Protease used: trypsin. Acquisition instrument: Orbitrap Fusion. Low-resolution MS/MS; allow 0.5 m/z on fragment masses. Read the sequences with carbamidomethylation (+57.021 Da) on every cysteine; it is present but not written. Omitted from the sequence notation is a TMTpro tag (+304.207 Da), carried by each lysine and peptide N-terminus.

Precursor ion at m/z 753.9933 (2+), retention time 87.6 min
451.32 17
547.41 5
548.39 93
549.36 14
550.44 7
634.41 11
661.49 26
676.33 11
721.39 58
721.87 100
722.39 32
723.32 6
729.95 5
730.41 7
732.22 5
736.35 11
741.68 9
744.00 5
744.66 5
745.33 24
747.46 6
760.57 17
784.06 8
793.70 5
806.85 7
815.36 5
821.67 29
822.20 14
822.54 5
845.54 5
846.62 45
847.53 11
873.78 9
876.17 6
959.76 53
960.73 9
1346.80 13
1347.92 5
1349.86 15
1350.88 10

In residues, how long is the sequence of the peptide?
8 residues.

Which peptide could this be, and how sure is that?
{"SIELVLPK": "99%"}

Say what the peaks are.
| m/z | ion |
|---|---|
| 451.32 | y1 |
| 548.39 | y2 |
| 661.49 | y3 |
| 760.57 | y4 |
| 873.78 | y5 |
| 634.41 | b3 |
| 747.46 | b4 |
| 846.62 | b5 |
| 959.76 | b6 |
| 745.33 | parent-H2O++ |
| 549.36 | y2 M+1 |
| 847.53 | b5 M+1 |
| 960.73 | b6 M+1 |

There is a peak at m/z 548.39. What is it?
The peak at m/z 548.39 comes from y2, that is, the last 2 residues (PK), charge 1+.

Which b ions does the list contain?
b3, b4, b5 and b6.

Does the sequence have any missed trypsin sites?
The peptide contains none.